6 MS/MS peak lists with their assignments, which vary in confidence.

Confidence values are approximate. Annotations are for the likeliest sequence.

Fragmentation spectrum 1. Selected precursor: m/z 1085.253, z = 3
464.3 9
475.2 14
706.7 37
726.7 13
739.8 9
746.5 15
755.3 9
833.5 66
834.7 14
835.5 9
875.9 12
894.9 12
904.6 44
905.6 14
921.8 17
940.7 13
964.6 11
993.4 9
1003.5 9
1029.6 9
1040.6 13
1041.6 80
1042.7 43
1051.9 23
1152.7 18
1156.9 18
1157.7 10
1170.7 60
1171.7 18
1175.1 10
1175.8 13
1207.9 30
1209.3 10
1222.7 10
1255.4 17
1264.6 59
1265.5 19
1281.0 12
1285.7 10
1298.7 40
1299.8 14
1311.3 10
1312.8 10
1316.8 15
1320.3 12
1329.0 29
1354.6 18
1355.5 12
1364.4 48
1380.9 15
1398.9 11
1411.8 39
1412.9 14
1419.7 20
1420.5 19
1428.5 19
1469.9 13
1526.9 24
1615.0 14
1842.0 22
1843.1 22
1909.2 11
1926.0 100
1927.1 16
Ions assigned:
m/z 475.2: y5
m/z 746.5: y8 +SLA
m/z 833.5: y9 +S
m/z 904.6: y10 +A
m/z 1041.6: y11 +H
m/z 1170.7: y12 +E
m/z 1298.7: y13 +K
m/z 1411.8: y14 +L
m/z 706.7: y14^2+
m/z 1526.9: y15 +D
m/z 1207.9: y23^2+
m/z 1264.6: y24^2+ +L
m/z 1329.0: y25^2+ +E
m/z 1364.4: y26^2+ +A
m/z 1428.5: y27^2+ +Q
m/z 1051.9: y30^3+ +NAL
m/z 940.7: b9
m/z 1842.0: b17
m/z 921.8: b17^2+
m/z 1175.1: b21^2+
m/z 1354.6: b25^2+
m/z 1255.4: y24-H2O^2+
m/z 1380.9: b26-H2O^2+
m/z 834.7: y9 M+1
m/z 905.6: y10 M+1
m/z 1042.7: y11 M+1
m/z 1171.7: y12 M+1
m/z 1299.8: y13 M+1
m/z 1412.9: y14 M+1
m/z 1843.1: b17 M+1
Rank 1: VNALQAELTEKESSLIDLKEHASSLASAGLK as its M+1 isotope
Confidence: 0.98
Mods: none

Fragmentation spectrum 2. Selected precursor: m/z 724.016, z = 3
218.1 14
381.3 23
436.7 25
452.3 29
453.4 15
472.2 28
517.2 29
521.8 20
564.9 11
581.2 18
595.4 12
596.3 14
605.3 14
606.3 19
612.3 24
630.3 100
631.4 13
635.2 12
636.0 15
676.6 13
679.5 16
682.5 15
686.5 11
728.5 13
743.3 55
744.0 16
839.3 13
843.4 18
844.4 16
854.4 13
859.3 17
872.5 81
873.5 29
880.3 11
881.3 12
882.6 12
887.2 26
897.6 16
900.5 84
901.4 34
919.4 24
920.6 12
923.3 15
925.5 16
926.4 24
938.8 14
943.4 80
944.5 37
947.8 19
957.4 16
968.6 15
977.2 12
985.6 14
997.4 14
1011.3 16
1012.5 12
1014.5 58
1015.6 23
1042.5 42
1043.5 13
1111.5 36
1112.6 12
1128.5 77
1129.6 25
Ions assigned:
m/z 218.1: y2 +AK
m/z 381.3: y3 +Y
m/z 452.3: y4 +A
m/z 581.2: y5 +E
m/z 728.5: y6 +F
m/z 843.4: y7 +D
m/z 900.5: y8 +G
m/z 1014.5: y9 +N
m/z 1128.5: y10 +N
m/z 564.9: y10^2+
m/z 517.2: b4
m/z 630.3: b5 +L
m/z 743.3: b6 +I
m/z 872.5: b7 +E
m/z 943.4: b8 +A
m/z 1042.5: b9 +V
m/z 521.8: b9^2+
m/z 636.0: b11^2+ +NN
m/z 977.2: b17^2+
m/z 612.3: b5-H2O
m/z 854.4: b7-H2O
m/z 925.5: b8-H2O
m/z 926.4: b8-NH3
m/z 997.4: y9-NH3 or y18-H2O^2+
m/z 631.4: b5 M+1
m/z 873.5: b7 M+1
m/z 901.4: y8 M+1
m/z 944.5: b8 M+1
m/z 1015.6: y9 M+1
m/z 1043.5: b9 M+1
m/z 1129.6: y10 M+1
Rank 1: (+57.02)-TTEQLIEAVNNGDFEAYAK
Confidence: 0.60
Other possibilities: TTE(+57.02)QLIEAVNNGDFEAYAK (confidence 0.10)
Same sequence; the site is what is uncertain.

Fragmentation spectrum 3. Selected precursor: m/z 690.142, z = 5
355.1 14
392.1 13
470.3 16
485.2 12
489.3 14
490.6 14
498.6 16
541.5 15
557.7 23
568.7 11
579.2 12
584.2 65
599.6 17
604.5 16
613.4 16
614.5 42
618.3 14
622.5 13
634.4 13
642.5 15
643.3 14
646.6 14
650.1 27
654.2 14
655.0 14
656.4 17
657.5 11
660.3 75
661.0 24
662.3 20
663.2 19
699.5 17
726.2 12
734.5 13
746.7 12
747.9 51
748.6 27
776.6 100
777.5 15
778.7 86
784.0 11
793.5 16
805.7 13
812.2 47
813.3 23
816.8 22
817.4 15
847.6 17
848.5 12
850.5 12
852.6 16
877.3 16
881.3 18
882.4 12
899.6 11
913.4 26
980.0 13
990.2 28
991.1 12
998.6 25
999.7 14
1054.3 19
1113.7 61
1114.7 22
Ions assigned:
m/z 614.5: y11^2+
m/z 747.9: y14^2+ +PGL
m/z 776.6: y15^2+ +G
m/z 847.6: y17^2+ +AA
m/z 990.2: y20^2+ +PST
m/z 660.3: y20^3+
m/z 1054.3: y22^2+ +GA
m/z 778.7: y24^3+ +PE
m/z 998.6: b10
m/z 1113.7: b11 +D
m/z 734.5: b15^2+
m/z 877.3: b18^2+ +PST
m/z 699.5: b7 or y13^2+
m/z 812.2: b8 or y16^2+
m/z 899.6: b9 or b29^3+
m/z 999.7: b10 M+1
m/z 1114.7: b11 M+1
Rank 1: SLEKGPSLSVDPEGAPSTAAGPGLPHGEGSTAC(+57.02)RR as its M+1 isotope
Confidence: 0.90
Mods: carbamidomethylation on C33

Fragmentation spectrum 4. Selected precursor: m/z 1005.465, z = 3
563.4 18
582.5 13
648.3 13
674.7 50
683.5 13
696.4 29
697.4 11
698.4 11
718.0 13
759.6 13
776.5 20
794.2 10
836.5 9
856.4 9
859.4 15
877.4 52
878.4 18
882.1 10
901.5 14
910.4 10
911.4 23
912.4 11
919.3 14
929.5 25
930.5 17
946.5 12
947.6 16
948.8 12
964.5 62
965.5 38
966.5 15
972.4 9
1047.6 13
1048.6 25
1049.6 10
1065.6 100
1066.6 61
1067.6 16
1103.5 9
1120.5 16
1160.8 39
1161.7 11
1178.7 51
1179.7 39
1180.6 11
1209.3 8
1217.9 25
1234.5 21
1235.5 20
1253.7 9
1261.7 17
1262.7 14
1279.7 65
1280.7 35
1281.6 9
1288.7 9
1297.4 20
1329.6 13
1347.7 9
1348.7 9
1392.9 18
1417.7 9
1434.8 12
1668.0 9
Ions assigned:
m/z 648.3: y5
m/z 776.5: y6 +Q
m/z 877.4: y7 +T
m/z 964.5: y8 +S
m/z 1065.6: y9 +T
m/z 1178.7: y10 +L
m/z 1279.7: y11 +T
m/z 1392.9: y12 +L
m/z 1668.0: y15 +SST
m/z 1217.9: y21^2+
m/z 1417.7: y25^2+
m/z 696.4: b7
m/z 856.4: b8 +C(+57.02)
m/z 1120.5: b10 +TY
m/z 1234.5: b11 +N
m/z 1347.7: b12 +L
m/z 674.7: b12^2+
m/z 718.0: b13^2+ +S
m/z 919.3: b17^2+
m/z 1434.8: b26^2+
m/z 946.5: y8-H2O
m/z 1047.6: y9-H2O
m/z 1048.6: y9-NH3
m/z 1261.7: y11-H2O
m/z 563.4: b6-H2O
m/z 1103.5: b10-NH3
m/z 1329.6: b12-H2O
m/z 929.5: a9
m/z 697.4: b7 M+1
m/z 878.4: y7 M+1
m/z 965.5: y8 M+1
m/z 1049.6: y9-NH3 M+1
m/z 1066.6: y9 M+1
m/z 1179.7: y10 M+1
m/z 1235.5: b11 M+1
m/z 1280.7: y11 M+1
m/z 1348.7: b12 M+1
Rank 1: T(-18.01)PQNSADC(+57.02)TYNLSSTLTLTSTQYNSHK
Confidence: 0.50
Other possibilities: TPQNS(-18.01)ADC(+57.02)TYNLSSTLTLTSTQYNSHK (confidence 0.25); TPQNSAD(-18.01)C(+57.02)TYNLSSTLTLTSTQYNSHK (confidence 0.05)
Same sequence; the site is what is uncertain.

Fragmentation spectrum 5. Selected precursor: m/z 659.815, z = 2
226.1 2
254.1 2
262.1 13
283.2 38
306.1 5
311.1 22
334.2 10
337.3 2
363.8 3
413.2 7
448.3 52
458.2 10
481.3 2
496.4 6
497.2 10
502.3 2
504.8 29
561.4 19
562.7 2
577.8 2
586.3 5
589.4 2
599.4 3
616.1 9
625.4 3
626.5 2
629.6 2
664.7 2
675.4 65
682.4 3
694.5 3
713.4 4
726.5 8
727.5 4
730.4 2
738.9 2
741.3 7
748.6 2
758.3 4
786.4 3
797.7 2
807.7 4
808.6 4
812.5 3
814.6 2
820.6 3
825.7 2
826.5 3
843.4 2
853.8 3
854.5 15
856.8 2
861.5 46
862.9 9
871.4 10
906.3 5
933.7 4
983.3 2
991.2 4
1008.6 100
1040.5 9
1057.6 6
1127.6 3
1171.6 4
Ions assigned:
m/z 262.1: y2 +SR
m/z 448.3: y3 +W
m/z 561.4: y4 +L
m/z 675.4: y5 +N
m/z 861.5: y6 +E(+57.02)
m/z 1008.6: y7 +F
m/z 504.8: y7^2+
m/z 1171.6: y8 +Y
m/z 586.3: y8^2+
m/z 311.1: b2 +FY
m/z 458.2: b3 +F
m/z 758.3: b5 +E(+57.02)N
m/z 871.4: b6 +L
m/z 1057.6: b7 +W
m/z 741.3: b5-NH3
m/z 854.5: b6-NH3
m/z 1040.5: b7-NH3
m/z 1127.6: b8-NH3
m/z 283.2: a2
Rank 1: FYFE(+57.02)NLWSR
Confidence: 0.90
Mods: carbamidomethylation on E4

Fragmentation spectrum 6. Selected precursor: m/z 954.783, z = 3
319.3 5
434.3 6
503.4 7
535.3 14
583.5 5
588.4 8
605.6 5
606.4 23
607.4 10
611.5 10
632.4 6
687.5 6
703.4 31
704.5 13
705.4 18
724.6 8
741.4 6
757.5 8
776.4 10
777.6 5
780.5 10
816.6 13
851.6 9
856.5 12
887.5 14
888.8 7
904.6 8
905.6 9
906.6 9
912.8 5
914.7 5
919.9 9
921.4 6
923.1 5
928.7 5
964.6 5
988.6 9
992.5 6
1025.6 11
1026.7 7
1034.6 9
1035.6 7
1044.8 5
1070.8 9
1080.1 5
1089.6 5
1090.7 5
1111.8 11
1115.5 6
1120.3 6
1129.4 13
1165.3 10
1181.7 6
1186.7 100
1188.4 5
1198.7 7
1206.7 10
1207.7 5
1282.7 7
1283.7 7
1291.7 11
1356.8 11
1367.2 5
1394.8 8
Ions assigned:
m/z 319.3: y3 +SGR
m/z 434.3: y4 +N(+0.98)
m/z 535.3: y5 +T
m/z 606.4: y6 +A
m/z 705.4: y7 +V
m/z 776.4: y8 +A
m/z 905.6: y9 +E
m/z 1034.6: y10 +E
m/z 1181.7: y11 +F
m/z 1282.7: y12 +T
m/z 919.9: y17^2+
m/z 1025.6: b10
m/z 1129.4: b21^2+
m/z 588.4: y6-H2O
m/z 887.5: y9-H2O
m/z 1070.8: b20-H2O^2+
m/z 1120.3: b21-H2O^2+
m/z 607.4: y6 M+1
m/z 777.6: y8 M+1
m/z 1035.6: y10 M+1
Rank 1: LDSEASAHTLPEDTLTFEEAVATN(+0.98)SGR
Confidence: 0.95
Mods: deamidation on N24

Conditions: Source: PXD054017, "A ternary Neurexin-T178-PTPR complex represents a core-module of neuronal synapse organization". The study covers Mus musculus and Rattus norvegicus. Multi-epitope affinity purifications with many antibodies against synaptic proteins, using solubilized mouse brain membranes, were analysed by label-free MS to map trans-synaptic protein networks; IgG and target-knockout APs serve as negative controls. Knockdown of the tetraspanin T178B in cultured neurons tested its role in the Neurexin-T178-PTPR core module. Conditions of this sample: material: brain membrane fraction; treatment: affinity purification with anti-NRX1A; method: Orbitrap Elite, CID top10. The peptides come from proteins digested with trypsin. Low-resolution MS/MS; allow 0.5 m/z on fragment masses.